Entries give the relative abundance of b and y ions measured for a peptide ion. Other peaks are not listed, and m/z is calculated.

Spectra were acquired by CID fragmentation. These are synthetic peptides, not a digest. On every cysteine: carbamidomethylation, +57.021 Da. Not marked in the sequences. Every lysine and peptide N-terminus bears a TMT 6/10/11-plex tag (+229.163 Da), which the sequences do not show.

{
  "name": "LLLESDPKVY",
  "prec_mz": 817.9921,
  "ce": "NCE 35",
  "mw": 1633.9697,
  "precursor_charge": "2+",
  "m_z": [343.254, 456.338, 569.422, 590.327, 638.407, 677.921, 698.465, 727.455, 735.460, 785.497, 850.487, 900.524, 937.519, 1066.562, 1179.646, 1292.730],
  "I": [11, 17, 10, 7, 2, 15, 14, 24, 100, 5, 3, 89, 7, 8, 15, 10],
  "ann": ["b1", "b2", "b3", "y8^2+", "y3", "b8^2+", "b4", "b9^2+", "y4", "b5", "y5", "b6", "y6", "y7", "y8", "y9"]
}

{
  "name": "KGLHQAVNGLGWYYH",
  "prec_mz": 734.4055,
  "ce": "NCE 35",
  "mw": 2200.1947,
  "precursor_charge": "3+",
  "m_z": [319.140, 379.270, 447.800, 482.203, 511.829, 547.348, 587.428, 596.882, 644.450, 653.903, 668.283, 682.414, 722.841, 738.956, 757.534, 767.467, 838.388, 860.507, 894.593, 895.410, 942.038, 1009.453, 1022.651, 1023.570, 1093.688, 1108.521, 1179.558, 1192.757],
  "I": [8, 2, 7, 4, 20, 14, 9, 19, 4, 19, 7, 19, 5, 9, 3, 46, 9, 42, 4, 5, 68, 19, 7, 100, 1, 2, 2, 2],
  "ann": ["y2", "b3^2+", "b4^2+", "y3", "b5^2+", "b6^2+", "b1", "b7^2+", "b2", "b8^2+", "y4", "b9^2+", "y12^2+", "b10^2+", "b3", "b11^2+", "y6", "b12^2+", "b4", "y7", "b13^2+", "y8", "b5", "b14^2+", "b6", "y9", "y10", "b7"]
}

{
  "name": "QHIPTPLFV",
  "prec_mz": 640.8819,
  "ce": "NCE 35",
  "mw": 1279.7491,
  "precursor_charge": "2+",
  "m_z": [265.155, 358.229, 403.740, 452.266, 462.271, 475.292, 495.288, 508.808, 576.339, 582.342, 608.372, 673.392, 705.424, 786.476, 806.472, 1016.609],
  "I": [4, 7, 5, 2, 2, 31, 24, 60, 4, 100, 82, 31, 2, 3, 38, 5],
  "ann": ["y2", "b1", "b5^2+", "b6^2+", "y8^2+", "y4", "b2", "b7^2+", "y5", "b8^2+", "b3", "y6", "b4", "y7", "b5", "b7"]
}

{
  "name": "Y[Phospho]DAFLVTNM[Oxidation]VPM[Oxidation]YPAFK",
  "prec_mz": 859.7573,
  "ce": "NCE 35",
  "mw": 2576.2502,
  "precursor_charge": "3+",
  "m_z": [346.221, 376.276, 427.752, 473.200, 501.270, 523.344, 549.796, 588.227, 594.381, 599.331, 659.264, 672.848, 691.434, 729.870, 780.394, 806.332, 829.928, 854.497, 886.470, 919.416, 960.004, 995.523, 1001.533, 1018.485, 1053.036, 1098.586, 1119.532, 1197.654, 1233.575, 1344.689, 1380.611, 1479.679],
  "I": [4, 20, 2, 5, 4, 9, 74, 3, 4, 13, 4, 5, 100, 14, 30, 13, 12, 2, 4, 14, 2, 1, 2, 43, 2, 91, 5, 6, 6, 5, 6, 45],
  "ann": ["y4^2+", "y1", "y5^2+", "b1", "y6^2+", "y2", "y7^2+", "b2", "y3", "y8^2+", "b3", "y9^2+", "y4", "y10^2+", "y11^2+", "b4", "y12^2+", "y5", "y13^2+", "b5", "y14^2+", "y15^2+", "y6", "b6", "y16^2+", "y7", "b7", "y8", "b8", "y9", "b9", "b10"]
}

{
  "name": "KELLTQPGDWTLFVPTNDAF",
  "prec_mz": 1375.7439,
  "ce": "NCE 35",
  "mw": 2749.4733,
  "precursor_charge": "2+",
  "m_z": [567.241, 587.428, 664.294, 716.471, 763.362, 813.966, 829.555, 864.490, 910.430, 921.032, 942.639, 994.567, 1023.515, 1043.687, 1092.627, 1124.562, 1143.151, 1171.745, 1200.172, 1257.686, 1268.798, 1293.204, 1310.642, 1325.819, 1440.846, 1579.743, 1626.926, 1707.801, 1727.973, 1841.057, 1988.126],
  "I": [1, 8, 78, 11, 19, 15, 13, 20, 3, 34, 23, 64, 2, 63, 2, 2, 1, 100, 2, 11, 1, 7, 9, 5, 67, 20, 13, 1, 12, 22, 35],
  "ann": ["y5", "b1", "y6", "b2", "y7", "b10^2+", "b3", "b11^2+", "y8", "b12^2+", "b4", "b13^2+", "y9", "b5", "b15^2+", "y10", "b16^2+", "b6", "b17^2+", "b18^2+", "b7", "b19^2+", "y11", "b8", "b9", "y14", "b10", "y15", "b11", "b12", "b13"]
}

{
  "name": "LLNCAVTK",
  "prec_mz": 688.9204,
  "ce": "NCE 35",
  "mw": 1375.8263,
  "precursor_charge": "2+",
  "m_z": [343.254, 376.276, 456.338, 477.323, 517.797, 570.381, 576.392, 647.429, 730.412, 801.449, 807.460, 900.517, 921.503, 1001.565, 1034.587],
  "I": [89, 67, 66, 91, 1, 51, 41, 51, 31, 47, 54, 67, 100, 38, 95],
  "ann": ["b1", "y1", "b2", "y2", "y7^2+", "b3", "y3", "y4", "b4", "b5", "y5", "b6", "y6", "b7", "y7"]
}

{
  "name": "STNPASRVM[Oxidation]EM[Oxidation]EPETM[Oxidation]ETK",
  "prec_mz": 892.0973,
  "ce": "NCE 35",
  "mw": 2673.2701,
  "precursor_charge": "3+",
  "m_z": [733.352, 797.874, 854.449, 1080.544],
  "I": [33, 100, 33, 33],
  "ann": ["b11^2+", "b12^2+", "y5", "y7"]
}

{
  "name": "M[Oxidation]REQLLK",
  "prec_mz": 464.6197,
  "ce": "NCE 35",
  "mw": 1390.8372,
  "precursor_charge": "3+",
  "m_z": [376.276, 377.206, 489.360, 508.792, 602.444],
  "I": [60, 40, 100, 20, 40],
  "ann": ["y1", "b1", "y2", "b6^2+", "y3"]
}

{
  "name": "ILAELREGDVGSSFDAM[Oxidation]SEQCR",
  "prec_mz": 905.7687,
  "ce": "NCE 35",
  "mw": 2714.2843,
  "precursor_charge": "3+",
  "m_z": [343.254, 456.338, 463.208, 527.375, 613.851, 656.418, 663.385, 735.412, 769.502, 852.462, 897.355, 909.975, 945.494, 1030.444, 1187.026, 1271.094, 1489.605],
  "I": [11, 5, 5, 11, 100, 37, 5, 5, 5, 37, 16, 32, 5, 26, 11, 5, 16],
  "ann": ["b1", "b2", "y3", "b3", "b9^2+", "b4", "b10^2+", "b12^2+", "b5", "b14^2+", "y7", "b15^2+", "b16^2+", "y18^2+", "y21^2+", "b21^2+", "y13"]
}

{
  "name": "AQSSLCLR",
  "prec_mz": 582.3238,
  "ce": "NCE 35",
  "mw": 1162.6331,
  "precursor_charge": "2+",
  "m_z": [175.119, 288.203, 301.207, 368.195, 429.266, 432.224, 448.234, 516.298, 561.318, 603.330, 648.350, 716.414, 735.382, 863.440, 876.445, 989.529],
  "I": [31, 17, 46, 1, 50, 7, 12, 32, 95, 53, 24, 97, 53, 79, 100, 80],
  "ann": ["y1", "y2", "b1", "y6^2+", "b2", "y7^2+", "y3", "b3", "y4", "b4", "y5", "b5", "y6", "y7", "b6", "b7"]
}

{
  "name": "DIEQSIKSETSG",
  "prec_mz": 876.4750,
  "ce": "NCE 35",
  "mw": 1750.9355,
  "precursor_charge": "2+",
  "m_z": [345.197, 458.281, 587.324, 636.882, 680.398, 715.382, 744.919, 795.443, 802.414, 837.452, 838.959, 915.498, 950.536, 1037.568, 1165.626, 1272.756, 1294.669, 1407.753],
  "I": [28, 14, 31, 54, 23, 22, 100, 52, 21, 30, 21, 11, 12, 25, 22, 3, 17, 15],
  "ann": ["b1", "b2", "b3", "b7^2+", "b8^2+", "b4", "b9^2+", "b10^2+", "b5", "y6", "b11^2+", "b6", "y7", "y8", "y9", "b7", "y10", "y11"]
}